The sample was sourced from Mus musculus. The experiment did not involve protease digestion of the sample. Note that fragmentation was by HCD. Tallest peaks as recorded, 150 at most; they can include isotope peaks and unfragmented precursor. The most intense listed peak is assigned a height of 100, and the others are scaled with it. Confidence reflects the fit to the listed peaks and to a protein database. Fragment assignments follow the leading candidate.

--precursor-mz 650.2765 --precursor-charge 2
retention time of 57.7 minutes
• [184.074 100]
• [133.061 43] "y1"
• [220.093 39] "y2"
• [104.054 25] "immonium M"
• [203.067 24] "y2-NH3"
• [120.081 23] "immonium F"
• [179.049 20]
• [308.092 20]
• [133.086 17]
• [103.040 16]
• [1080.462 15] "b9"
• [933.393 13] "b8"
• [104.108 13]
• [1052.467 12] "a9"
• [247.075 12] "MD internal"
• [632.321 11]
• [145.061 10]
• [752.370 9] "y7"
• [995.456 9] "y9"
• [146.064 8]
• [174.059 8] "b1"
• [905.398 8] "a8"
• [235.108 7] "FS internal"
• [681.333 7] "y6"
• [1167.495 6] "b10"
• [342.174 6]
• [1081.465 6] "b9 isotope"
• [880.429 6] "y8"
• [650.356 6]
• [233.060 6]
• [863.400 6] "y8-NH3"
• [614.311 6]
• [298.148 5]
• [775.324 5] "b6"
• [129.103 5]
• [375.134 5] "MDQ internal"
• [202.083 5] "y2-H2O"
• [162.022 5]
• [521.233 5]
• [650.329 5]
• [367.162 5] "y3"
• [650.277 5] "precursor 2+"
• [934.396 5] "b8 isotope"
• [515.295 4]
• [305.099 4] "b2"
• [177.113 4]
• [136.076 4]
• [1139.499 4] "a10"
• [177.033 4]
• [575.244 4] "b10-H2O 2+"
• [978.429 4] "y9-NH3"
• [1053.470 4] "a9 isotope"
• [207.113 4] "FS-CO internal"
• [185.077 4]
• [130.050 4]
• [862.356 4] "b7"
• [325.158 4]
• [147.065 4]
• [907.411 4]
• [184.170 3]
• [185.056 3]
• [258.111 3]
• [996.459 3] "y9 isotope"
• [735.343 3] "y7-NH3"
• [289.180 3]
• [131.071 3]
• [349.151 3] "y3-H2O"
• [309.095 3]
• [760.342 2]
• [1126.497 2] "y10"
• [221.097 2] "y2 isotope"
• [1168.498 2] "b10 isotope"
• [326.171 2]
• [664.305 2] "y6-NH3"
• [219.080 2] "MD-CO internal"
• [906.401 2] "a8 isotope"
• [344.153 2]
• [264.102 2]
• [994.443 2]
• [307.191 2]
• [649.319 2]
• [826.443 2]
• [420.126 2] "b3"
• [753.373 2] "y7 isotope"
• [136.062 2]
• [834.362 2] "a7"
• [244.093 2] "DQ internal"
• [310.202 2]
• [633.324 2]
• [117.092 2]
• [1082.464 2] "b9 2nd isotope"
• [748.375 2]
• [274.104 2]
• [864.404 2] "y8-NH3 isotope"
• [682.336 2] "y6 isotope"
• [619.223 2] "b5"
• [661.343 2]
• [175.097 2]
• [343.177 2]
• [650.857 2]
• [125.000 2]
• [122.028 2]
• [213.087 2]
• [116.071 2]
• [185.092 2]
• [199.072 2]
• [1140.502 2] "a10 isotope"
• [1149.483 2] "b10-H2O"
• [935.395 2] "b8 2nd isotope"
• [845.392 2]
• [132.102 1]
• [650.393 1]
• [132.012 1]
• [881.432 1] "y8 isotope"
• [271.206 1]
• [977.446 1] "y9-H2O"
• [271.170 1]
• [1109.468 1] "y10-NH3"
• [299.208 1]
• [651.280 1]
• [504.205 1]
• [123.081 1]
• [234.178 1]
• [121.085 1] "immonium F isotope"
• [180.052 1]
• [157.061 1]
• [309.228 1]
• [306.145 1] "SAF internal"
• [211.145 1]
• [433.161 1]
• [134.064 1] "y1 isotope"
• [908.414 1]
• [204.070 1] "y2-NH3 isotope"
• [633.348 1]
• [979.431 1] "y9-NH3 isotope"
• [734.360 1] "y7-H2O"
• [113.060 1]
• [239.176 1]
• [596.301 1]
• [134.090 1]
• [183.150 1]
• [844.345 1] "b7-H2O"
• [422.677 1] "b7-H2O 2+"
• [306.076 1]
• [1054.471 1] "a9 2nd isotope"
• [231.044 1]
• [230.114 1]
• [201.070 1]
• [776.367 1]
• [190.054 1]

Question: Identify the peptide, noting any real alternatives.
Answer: (ac)-MMDQARSAFSN, 0.99

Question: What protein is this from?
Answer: Transferrin receptor protein 1 (Tfrc, Q62351), residues 1 to 11.

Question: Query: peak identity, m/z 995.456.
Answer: The ion at m/z 995.456 is y9, corresponding to the last 9 residues (DQARSAFSN), charge 1+.